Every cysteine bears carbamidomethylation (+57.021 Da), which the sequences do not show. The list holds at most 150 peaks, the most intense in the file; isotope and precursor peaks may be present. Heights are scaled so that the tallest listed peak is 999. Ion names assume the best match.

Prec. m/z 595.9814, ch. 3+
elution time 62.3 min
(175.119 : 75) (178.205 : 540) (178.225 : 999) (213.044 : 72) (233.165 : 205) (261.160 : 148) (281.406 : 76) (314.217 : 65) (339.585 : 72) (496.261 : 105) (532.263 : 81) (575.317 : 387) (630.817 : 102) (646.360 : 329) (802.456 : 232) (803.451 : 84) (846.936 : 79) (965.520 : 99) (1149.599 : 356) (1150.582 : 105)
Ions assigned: y1 (175.119); y4 (575.317); y5 (646.360); y7 (802.456); y8 (965.520); y10 (1149.599); b2 (261.160); y11-NH3++ (630.817); a2 (233.165)
Match: IFFTQPSYGVAASK[GG]R - 99%
Theoretical neutral mass: 1784.9210 Da | Share of listed intensity explained: 46% | Measured neutral mass: 1784.922 Da

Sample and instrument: The biological material was derived from Homo sapiens. The sample: strain: HEK293T; material: cells; genotype: mysterin ATPase mutant (K2426A/K2775A) overexpression; extract: K-ε-GG ubiquitin remnant peptide enrichment. Proteins were subjected to digestion with trypsin. Data were collected with HCD fragmentation on Orbitrap Fusion Lumos.